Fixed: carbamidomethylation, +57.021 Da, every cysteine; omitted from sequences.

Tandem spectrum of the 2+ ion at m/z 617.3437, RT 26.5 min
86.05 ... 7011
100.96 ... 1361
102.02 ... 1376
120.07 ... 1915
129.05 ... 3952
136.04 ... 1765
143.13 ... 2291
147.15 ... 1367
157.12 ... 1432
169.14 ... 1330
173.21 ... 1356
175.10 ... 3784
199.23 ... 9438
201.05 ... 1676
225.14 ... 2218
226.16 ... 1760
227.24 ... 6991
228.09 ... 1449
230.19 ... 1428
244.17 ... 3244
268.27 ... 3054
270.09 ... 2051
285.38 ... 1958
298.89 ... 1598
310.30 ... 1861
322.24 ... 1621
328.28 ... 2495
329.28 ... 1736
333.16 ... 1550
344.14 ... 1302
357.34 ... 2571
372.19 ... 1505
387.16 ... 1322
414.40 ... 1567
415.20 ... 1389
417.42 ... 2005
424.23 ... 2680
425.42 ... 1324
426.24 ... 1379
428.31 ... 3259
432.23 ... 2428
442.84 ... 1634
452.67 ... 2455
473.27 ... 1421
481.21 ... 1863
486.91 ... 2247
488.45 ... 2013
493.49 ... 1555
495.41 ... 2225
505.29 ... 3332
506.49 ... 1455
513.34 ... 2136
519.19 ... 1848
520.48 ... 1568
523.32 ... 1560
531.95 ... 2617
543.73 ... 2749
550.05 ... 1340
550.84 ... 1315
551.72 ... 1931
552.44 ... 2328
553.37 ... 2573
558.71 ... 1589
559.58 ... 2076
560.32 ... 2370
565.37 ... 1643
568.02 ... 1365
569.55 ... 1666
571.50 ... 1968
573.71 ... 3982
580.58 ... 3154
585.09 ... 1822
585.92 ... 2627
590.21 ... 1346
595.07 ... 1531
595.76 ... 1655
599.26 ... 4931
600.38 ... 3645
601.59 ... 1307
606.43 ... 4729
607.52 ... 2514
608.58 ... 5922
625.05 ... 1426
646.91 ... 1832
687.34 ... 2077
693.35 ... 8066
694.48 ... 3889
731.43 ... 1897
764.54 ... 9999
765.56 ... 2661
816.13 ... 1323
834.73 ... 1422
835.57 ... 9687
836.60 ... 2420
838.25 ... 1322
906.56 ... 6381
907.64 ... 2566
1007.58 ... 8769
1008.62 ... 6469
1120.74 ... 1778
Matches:
#1 ILTAAASSSVASR	very strong, 99%
Calculated monoisotopic mass: 1232.6725 Da; Measured neutral mass: 1232.673 Da; Order not fixed by the main ion series: A11-S12
Peak labels: y1 = 175.10 | y3 = 333.16 | y4 = 432.23 | y5 = 519.19 | y6 = 606.43 | y7 = 693.35 | y8 = 764.54 | y9 = 835.57 | y10 = 906.56 | y11 = 1007.58 | y12 = 1120.74 | b2 = 227.24 | b3 = 328.28 | y1-H2O = 157.12 | b3-H2O = 310.30 | b6-H2O = 523.32 | a2 = 199.23 | precursor-H2O++ = 608.58 | y6 isotope = 607.52 | y7 isotope = 694.48 | y8 isotope = 765.56 | y9 isotope = 836.60 | y10 isotope = 907.64 | y11 isotope = 1008.62

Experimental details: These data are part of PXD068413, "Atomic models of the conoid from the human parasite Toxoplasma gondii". The sample under study is from Toxoplasma gondii. Digestion protease: trypsin. For these measurements the instrument was Orbitrap Eclipse. Low-resolution MS/MS; allow 0.5 m/z on fragment masses.